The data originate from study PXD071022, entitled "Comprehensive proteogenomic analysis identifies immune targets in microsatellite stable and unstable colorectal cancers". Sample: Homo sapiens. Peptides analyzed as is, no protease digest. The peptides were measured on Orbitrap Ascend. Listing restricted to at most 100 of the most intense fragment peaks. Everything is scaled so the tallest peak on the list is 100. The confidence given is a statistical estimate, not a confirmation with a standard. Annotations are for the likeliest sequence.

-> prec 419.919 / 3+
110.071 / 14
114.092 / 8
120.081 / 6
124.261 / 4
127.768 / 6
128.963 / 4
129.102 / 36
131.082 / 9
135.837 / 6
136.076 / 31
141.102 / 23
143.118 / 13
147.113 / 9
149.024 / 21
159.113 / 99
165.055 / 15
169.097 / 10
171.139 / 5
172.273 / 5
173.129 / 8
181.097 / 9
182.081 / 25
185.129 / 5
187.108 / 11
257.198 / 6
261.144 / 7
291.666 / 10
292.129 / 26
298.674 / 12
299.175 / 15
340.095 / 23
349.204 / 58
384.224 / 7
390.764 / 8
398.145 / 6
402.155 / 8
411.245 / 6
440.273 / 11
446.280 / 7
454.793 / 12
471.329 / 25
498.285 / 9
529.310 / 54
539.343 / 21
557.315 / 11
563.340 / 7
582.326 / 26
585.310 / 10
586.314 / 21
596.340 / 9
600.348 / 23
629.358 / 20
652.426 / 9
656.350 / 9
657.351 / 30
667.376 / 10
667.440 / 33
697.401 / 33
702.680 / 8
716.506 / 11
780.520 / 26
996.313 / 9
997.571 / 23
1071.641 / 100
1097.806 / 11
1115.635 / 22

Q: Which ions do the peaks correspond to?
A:
147.113: y1 +K
440.273: y3 +HR
539.343: y4 +V
667.440: y5 +K
780.520: y6 +I
390.764: y6++
454.793: y7++ +Q
1071.641: y8 +Y
187.108: b2 +SV
129.102: y1-H2O
446.280: y7-NH3++
169.097: b2-H2O
159.113: a2
110.071: H immonium
136.076: Y immonium

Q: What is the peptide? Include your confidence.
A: {"SVYQIKVHRK": 0.99}

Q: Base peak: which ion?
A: m/z 1071.641 corresponds to y8, i.e. the last 8 residues (YQIKVHRK), charge 1+.